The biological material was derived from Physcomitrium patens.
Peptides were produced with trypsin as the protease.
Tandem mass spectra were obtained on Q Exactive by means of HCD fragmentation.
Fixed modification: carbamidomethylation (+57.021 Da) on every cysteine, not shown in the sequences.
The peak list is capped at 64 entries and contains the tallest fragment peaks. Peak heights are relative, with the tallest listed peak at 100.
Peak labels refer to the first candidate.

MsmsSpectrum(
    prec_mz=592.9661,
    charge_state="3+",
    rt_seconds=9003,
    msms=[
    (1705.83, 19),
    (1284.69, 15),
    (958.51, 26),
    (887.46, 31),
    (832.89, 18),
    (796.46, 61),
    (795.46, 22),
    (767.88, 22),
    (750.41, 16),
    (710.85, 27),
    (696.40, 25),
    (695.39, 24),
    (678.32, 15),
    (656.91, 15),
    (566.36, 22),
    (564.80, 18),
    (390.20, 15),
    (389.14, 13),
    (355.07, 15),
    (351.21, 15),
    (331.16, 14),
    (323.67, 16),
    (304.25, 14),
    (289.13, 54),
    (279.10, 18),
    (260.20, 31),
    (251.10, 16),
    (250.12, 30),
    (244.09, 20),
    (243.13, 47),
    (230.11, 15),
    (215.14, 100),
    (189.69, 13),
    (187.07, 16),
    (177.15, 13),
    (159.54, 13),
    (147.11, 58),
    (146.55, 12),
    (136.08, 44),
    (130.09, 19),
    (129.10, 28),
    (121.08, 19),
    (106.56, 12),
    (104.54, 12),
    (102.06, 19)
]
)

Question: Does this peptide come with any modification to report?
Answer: The answer is no.

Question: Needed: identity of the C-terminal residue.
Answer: K (lysine).

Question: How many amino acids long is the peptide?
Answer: The peptide has 15 residues.

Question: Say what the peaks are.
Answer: 102.06: immonium E | 129.10: y1-H2O | 130.09: y1-NH3 | 136.08: immonium Y | 147.11: y1 | 187.07: int. EG | 215.14: a2 | 243.13: b2 | 244.09: int. EN | 260.20: y2 | 564.80: y10^2 | 710.85: y12^2 | 750.41: y6 | 767.88: y13^2 | 887.46: y7 | 958.51: y8

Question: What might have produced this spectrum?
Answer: IENYEGLAHFDDILK
ID confidence: high, 99%

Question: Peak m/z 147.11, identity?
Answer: m/z 147.11 is due to y1, that is, the last residue (K), charge 1+.

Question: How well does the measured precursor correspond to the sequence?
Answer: Calculation gives m/z 592.9649, hence an error of +1.9 ppm.